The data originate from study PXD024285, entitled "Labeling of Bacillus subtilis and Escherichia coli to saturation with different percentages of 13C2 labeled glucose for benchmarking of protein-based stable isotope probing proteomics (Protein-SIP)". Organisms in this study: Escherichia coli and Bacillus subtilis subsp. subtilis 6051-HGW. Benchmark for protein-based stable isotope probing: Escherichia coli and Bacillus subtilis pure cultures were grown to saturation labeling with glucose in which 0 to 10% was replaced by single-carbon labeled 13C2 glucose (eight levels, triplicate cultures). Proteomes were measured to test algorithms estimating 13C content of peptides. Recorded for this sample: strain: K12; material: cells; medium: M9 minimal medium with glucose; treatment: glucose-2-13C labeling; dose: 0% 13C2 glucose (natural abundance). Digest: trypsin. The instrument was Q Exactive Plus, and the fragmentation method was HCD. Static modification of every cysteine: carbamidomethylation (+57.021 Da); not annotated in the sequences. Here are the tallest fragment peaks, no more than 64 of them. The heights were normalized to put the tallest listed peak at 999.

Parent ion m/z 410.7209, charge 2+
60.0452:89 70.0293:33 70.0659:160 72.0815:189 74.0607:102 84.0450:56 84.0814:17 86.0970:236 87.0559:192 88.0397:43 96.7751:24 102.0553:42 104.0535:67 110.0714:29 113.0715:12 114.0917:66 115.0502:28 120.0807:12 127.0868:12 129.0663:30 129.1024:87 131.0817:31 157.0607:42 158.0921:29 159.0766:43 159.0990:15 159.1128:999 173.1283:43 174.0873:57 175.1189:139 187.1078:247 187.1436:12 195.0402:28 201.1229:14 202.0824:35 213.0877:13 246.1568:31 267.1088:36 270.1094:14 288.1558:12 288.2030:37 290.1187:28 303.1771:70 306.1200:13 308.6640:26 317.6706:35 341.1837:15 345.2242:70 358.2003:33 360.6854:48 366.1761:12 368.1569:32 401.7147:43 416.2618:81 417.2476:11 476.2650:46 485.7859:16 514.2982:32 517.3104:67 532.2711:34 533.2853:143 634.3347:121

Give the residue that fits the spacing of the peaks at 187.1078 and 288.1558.
Observed difference: 101.0480. Matching residue: threonine (T). Residue mass: 101.0477.

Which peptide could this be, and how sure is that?
SVTGMVAR 99%

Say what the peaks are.
60.0452 = a1, 72.0815 = immonium V, 74.0607 = immonium T, 104.0535 = immonium M, 131.0817 = internal TG-CO, 158.0921 = y1-NH3, 159.0766 = internal TG, 159.1128 = a2, 173.1283 = internal VT-CO, 175.1189 = y1, 187.1078 = b2, 201.1229 = internal VT, 246.1568 = y2, 288.1558 = b3, 290.1187 = internal TGM, 308.6640 = y6-H2O++, 317.6706 = y6++, 345.2242 = y3, 358.2003 = y7-H2O++, 401.7147 = parent-H2O++, 476.2650 = y4, 533.2853 = y5, 634.3347 = y6

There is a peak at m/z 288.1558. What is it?
For m/z 288.1558, the assignment is b3: the first 3 residues (SVT), charge 1+.

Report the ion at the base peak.
The annotation at m/z 159.1128 is a2, which stands for the first 2 residues (SV), charge 1+, minus CO.